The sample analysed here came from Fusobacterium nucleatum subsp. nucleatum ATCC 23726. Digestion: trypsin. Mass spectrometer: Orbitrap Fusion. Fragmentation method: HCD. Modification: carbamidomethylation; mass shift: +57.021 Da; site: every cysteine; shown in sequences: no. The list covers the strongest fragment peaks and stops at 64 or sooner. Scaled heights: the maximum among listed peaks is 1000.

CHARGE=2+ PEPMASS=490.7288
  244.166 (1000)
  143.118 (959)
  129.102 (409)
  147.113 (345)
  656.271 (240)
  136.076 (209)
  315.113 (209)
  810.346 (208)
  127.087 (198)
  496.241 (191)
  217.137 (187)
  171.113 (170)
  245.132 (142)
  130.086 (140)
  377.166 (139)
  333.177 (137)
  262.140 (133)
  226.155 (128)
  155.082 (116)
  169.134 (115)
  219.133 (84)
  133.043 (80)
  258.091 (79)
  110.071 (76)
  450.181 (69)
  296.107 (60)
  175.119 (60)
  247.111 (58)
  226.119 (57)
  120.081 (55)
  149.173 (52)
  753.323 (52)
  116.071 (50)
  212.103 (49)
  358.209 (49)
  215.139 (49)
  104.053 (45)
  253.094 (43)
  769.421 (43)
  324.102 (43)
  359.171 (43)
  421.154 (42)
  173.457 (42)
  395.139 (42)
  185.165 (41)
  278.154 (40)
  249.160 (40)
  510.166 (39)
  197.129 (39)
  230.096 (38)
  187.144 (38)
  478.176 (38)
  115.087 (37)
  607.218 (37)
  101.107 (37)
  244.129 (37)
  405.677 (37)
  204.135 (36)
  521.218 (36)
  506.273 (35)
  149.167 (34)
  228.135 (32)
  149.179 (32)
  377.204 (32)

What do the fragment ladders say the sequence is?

The precursor at m/z 490.7288, charge 2+, has a neutral mass of 979.443 Da.

For the y series, read from the C-terminus and start from water plus a proton (19.018):
y1 147.113: +128.095 = K
y2 262.140: +115.027 = D
y3 333.177: +71.037 = A
y4 496.241: +163.064 = Y
y5 656.271: +160.030 = C(+57.02)
y6 753.323: +97.052 = P
y7 810.346: +57.023 = G
MH+ exceeds the last y ion by 170.10, corresponding to a gap that fits A + V, or G + L/I (order open)

With a proton (1.007) as the starting point, the b ladder from the N-terminus reads:
b2 171.113: +170.106 = a gap that fits A + V, or G + L/I (order open)
b3 228.135: +57.022 = G

Combined: <170.106>GPCYADK. These steps give only the mass of each gap.

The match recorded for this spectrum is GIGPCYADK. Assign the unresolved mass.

Gap 170.106 -> GI (170.106)
Calculated mass 979.443 Da; observed 979.443 Da.

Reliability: 0.99
Peak annotations:
- a2, 143.12
- y1-H2O, 129.10
- y1, 147.11
- y5, 656.27
- immonium Y, 136.08
- internal-GPC, 315.11
- y7, 810.35
- internal-GP-CO, 127.09
- y4, 496.24
- b2, 171.11
- y1-NH3, 130.09
- y6++, 377.17
- y3, 333.18
- y2, 262.14
- internal-GP, 155.08
- immonium C(cam), 133.04
- internal-PC, 258.09
- internal-CY-CO, 296.11
- y6, 753.32
- internal-CY, 324.10
- internal-PCY, 421.15
- internal-CYA, 395.14
- internal-CYAD, 510.17
- internal-PC-CO, 230.10
- internal-GPCY, 478.18
- internal-PCYAD, 607.22
- immonium K, 101.11
- y2-H2O, 244.13
- y7++, 405.68
- b3, 228.14